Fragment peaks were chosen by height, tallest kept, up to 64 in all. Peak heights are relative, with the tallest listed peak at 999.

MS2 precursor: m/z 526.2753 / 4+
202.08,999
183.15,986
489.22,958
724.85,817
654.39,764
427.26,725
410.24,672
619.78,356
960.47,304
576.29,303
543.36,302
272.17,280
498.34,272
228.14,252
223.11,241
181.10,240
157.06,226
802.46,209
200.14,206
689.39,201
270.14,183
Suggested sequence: KGLQVQPLTETRFDGC[Carbamidomethyl]PR
Confidence: 90%
Next best: none close
Precursor mass error: -0.8 ppm
From protein: Venom protein (A0A646QE43)
Annotated peaks:
200.14	internal-QV-CO
228.14	internal-QV
272.17	y2
410.24	b4-NH3
427.26	b4
489.22	y4
619.78	y10(2+)
654.39	b6
724.85	y12(2+)

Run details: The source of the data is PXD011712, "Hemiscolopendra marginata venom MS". Organism: Hemiscolopendra marginata. Proteins were digested with trypsin. Instrument of acquisition: Q Exactive.